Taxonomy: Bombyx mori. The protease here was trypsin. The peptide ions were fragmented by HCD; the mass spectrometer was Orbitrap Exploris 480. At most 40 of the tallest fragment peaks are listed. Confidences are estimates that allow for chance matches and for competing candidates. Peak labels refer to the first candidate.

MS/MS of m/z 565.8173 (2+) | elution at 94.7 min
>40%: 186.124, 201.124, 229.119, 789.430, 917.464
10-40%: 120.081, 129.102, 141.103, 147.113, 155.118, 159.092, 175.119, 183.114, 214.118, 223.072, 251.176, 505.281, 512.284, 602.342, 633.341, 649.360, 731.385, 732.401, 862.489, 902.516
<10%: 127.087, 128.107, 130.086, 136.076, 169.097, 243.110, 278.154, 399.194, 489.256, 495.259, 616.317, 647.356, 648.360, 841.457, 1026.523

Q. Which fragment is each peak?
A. 147.113 (y1); 278.154 (y2); 505.281 (y4); 633.341 (y5); 789.430 (y7); 902.516 (y8); 229.119 (b2); 129.102 (y1-H2O); 130.086 (y1-NH3); 616.317 (y5-NH3); 201.124 (a2); 243.110 (int. QN)

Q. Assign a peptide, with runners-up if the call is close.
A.
1) DLIGVQNLMK	99%

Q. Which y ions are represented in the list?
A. y1, y2, y4, y5, y7 and y8.

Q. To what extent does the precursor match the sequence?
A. A theoretical m/z of 565.8155 puts the error at +3.1 ppm.

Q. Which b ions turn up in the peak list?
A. b2.

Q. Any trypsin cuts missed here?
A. Count: 0.